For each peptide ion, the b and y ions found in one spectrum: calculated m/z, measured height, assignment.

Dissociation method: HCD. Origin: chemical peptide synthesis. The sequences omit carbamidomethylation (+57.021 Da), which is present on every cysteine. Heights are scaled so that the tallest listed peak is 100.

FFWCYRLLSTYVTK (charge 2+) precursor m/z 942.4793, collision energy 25
ion at 147.1128, 42 y1 | ion at 248.1605, 100 y2
ion at 347.2289, 39 y3 | ion at 611.3399, 17 y5
ion at 698.3719, 36 y6 | ion at 795.4109, 17 y12^2
ion at 869.4265, 33 b13^2 | ion at 1186.5867, 32 b8
ion at 1374.6664, 20 b10 | ion at 1537.7296, 37 b11
ion at 1636.7981, 57 b12 | ion at 1737.8457, 17 b13

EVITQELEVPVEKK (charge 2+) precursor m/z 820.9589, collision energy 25
ion at 147.1128, 5 y1 | ion at 229.1183, 36 b2
ion at 275.2078, 19 y2 | ion at 342.2024, 17 b3
ion at 404.2504, 10 y3 | ion at 443.2500, 13 b4
ion at 571.3086, 8 b5 | ion at 599.8375, 3 y10^2
ion at 600.3715, 100 y5 | ion at 650.3614, 60 y11^2
ion at 699.4399, 31 y6 | ion at 700.3512, 26 b6
ion at 706.9034, 67 y12^2 | ion at 756.4376, 8 y13^2
ion at 813.4352, 16 b7 | ion at 828.4825, 33 y7
ion at 941.5666, 42 y8 | ion at 942.4778, 19 b8
ion at 1041.5463, 28 b9 | ion at 1070.6093, 43 y9
ion at 1198.6677, 22 y10 | ion at 1299.7155, 47 y11
ion at 1412.7996, 5 y12

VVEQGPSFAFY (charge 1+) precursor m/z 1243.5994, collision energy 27
ion at 199.1441, 10 b2 | ion at 328.1867, 7 b3
ion at 329.1496, 8 y2 | ion at 400.1867, 2 y3
ion at 456.2453, 16 b4 | ion at 513.2667, 32 b5
ion at 547.2551, 7 y4 | ion at 697.3515, 19 b7
ion at 731.3399, 100 y6 | ion at 788.3614, 87 y7
ion at 844.4199, 47 b8 | ion at 915.4570, 74 b9
ion at 916.4199, 38 y8 | ion at 1045.4625, 20 y9
ion at 1062.5255, 35 b10 | ion at 1144.5310, 2 y10

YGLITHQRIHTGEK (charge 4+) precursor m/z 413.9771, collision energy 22
ion at 147.1128, 2 y1 | ion at 217.6159, 1 y4^2
ion at 221.0921, 5 b2 | ion at 333.1768, 1 y3
ion at 334.1761, 1 b3 | ion at 369.2002, 2 y9^3
ion at 402.8828, 5 y10^3 | ion at 407.2280, 1 b10^3
ion at 420.7379, 1 y7^2 | ion at 434.2245, 2 y4
ion at 440.5775, 15 y11^3 | ion at 440.9106, 11 b11^3
ion at 478.2722, 24 y12^3 | ion at 484.7672, 4 y8^2
ion at 485.2669, 3 b8^2 | ion at 497.2793, 100 y13^3
ion at 502.9319, 1 b13^3 | ion at 553.2967, 6 y9^2
ion at 603.8206, 17 y10^2 | ion at 660.3625, 13 y11^2
ion at 660.8622, 9 b11^2

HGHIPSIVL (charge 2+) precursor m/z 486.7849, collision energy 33
ion at 132.1019, 18 y1 | ion at 195.0876, 8 b2
ion at 223.1190, 2 b4^2 | ion at 231.1703, 36 y2
ion at 271.6453, 12 b5^2 | ion at 315.1613, 61 b6^2
ion at 332.1466, 26 b3 | ion at 344.2544, 1 y3
ion at 371.7034, 18 b7^2 | ion at 421.2376, 3 b8^2
ion at 445.2306, 100 b4 | ion at 528.3392, 4 y5
ion at 542.2834, 3 b5 | ion at 629.3154, 56 b6
ion at 742.3995, 59 b7 | ion at 841.4679, 6 b8